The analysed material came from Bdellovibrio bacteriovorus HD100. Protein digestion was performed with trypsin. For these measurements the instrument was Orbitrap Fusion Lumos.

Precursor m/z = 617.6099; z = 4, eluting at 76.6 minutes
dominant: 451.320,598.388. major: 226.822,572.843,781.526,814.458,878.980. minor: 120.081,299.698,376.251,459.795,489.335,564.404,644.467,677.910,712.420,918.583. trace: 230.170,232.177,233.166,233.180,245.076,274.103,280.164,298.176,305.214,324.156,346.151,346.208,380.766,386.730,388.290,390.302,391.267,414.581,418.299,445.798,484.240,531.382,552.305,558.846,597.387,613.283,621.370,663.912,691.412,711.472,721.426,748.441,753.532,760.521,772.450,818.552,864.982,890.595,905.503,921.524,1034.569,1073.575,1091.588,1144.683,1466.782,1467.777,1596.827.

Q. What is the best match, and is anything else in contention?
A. (+304.21)-ILLHHPEPISADEIFK(+304.21) (99%)

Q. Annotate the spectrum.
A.
mz,ion
120.081,imm(F)
245.076,internal DE
274.103,internal SAD
280.164,internal PIS-H2O
298.176,internal PIS
299.698,y2++
305.214,intact tag
324.156,internal PEP
390.302,a1
391.267,b4++
414.581,b8+++
418.299,b1
451.320,y1
459.795,b5++
484.240,internal PISAD
531.382,b2
572.843,b7++
598.388,y2
613.283,internal PISADE
621.370,b8++
644.467,b3
677.910,b9++
711.472,y3
712.420,b10-H2O++
721.426,b10++
753.532,a4
781.526,b4
814.458,b12++
878.980,b13++
890.595,a5
918.583,b5
1144.683,b7